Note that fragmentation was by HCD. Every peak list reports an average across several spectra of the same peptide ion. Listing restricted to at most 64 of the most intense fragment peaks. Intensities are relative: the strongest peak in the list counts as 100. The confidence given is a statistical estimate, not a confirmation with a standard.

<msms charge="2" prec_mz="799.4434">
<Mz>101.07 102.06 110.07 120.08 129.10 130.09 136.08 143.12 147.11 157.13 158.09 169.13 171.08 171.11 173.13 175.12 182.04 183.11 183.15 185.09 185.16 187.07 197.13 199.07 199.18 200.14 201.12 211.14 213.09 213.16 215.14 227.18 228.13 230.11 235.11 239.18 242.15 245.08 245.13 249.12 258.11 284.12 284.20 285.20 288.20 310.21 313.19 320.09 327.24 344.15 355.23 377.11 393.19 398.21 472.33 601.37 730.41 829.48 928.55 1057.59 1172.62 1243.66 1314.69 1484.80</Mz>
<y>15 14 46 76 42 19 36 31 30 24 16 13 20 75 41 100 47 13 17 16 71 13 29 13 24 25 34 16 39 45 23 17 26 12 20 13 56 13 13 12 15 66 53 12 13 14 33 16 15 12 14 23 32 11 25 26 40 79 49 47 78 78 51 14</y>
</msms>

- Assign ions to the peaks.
  102.06 imm E | 143.12 a2 | 158.09 y1-NH3 | 171.11 b2 | 175.12 y1 | 242.15 int GLA | 258.11 int AAD | 284.20 b3 | 285.20 b3 13C | 288.20 y2 | 313.19 int GLAA | 327.24 a4 | 344.15 int DEV | 355.23 b4 | 472.33 y4 | 601.37 y5 | 730.41 y6 | 829.48 y7 | 928.55 y8 | 1057.59 y9 | 1172.62 y10 | 1243.66 y11 | 1314.69 y12 | 1484.80 y14

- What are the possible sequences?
  IGLAADEVVEEALLR - high

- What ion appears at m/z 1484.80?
  The peak at m/z 1484.80 is y14: the last 14 residues (GLAADEVVEEALLR), charge 1+.

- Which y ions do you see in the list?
  y1, y2, y4, y5, y6, y7, y8, y9, y10, y11, y12 and y14.

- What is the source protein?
  Endoribonuclease toxin ChpB (chpB, P33647), residues 96 to 110.

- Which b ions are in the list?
  b2, b3 and b4.